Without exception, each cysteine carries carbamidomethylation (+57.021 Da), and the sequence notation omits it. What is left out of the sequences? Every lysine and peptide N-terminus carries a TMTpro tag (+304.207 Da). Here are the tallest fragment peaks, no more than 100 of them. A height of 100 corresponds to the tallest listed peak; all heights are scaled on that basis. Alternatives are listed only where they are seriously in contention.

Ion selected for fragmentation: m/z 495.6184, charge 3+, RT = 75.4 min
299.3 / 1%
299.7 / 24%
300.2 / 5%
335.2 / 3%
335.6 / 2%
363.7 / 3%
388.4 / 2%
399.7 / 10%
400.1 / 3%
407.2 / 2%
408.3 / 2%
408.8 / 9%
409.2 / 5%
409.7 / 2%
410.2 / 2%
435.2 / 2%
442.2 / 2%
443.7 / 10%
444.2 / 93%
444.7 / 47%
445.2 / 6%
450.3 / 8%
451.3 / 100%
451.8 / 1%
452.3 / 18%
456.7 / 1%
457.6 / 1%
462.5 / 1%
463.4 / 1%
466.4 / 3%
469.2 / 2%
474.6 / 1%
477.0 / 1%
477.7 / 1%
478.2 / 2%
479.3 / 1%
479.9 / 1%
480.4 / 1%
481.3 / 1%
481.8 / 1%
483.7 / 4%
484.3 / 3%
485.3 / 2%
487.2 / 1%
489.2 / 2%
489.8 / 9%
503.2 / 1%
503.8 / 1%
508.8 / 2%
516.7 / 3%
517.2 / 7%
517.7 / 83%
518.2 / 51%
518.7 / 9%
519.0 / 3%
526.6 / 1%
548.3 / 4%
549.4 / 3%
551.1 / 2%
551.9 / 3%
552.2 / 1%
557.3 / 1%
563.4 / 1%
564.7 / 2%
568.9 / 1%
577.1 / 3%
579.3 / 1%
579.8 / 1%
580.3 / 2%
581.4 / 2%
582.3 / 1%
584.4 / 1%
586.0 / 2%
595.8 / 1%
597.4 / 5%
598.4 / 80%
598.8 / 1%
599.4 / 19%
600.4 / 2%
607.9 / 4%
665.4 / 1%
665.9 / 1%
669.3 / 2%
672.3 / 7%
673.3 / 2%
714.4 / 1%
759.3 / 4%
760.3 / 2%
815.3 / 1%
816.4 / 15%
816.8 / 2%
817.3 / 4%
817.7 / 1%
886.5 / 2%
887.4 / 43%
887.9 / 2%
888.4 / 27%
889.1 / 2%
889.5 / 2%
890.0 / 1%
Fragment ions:
| m/z | ion |
|---|---|
| 299.7 | y2^2 |
| 335.2 | y3^2 |
| 363.7 | y4^2 |
| 399.7 | b5-H2O^2 |
| 407.2 | y5^2 |
| 408.8 | b5^2 |
| 444.2 | b6^2 |
| 451.3 | y1 |
| 489.8 | prec-H2O^3 |
| 517.2 | y7^2 |
| 518.2 | b7^2 |
| 598.4 | y2 |
| 672.3 | b3 |
| 673.3 | b3 M+1 |
| 759.3 | b4 |
| 760.3 | b4 M+1 |
| 816.4 | b5 |
| 887.4 | b6 |
Sequences that fit:
1. FGYSGAFK (0.99)
Formula: C59[13C]14H107N11[15N]4O17
Theoretical neutral mass: 1483.8320 Da
Error: +0.9 ppm
Explained intensity: 56%
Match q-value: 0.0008
Cleavage: one end was not made by the enzyme
Residues whose order the peaks leave open: G2-Y3

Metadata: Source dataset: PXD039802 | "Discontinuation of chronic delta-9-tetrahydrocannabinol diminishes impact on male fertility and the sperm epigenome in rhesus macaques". Species: Macaca mulatta. Conditions of this sample: run type: fraction series; material: seminal fluid; mixed conditions: pre-THC, moderate THC, heavy THC and post-discontinuation samples plus pooled reference. The proteins were cleaved with trypsin. Instrument used: Orbitrap Fusion. Expect fragment mass errors of up to 0.5 m/z.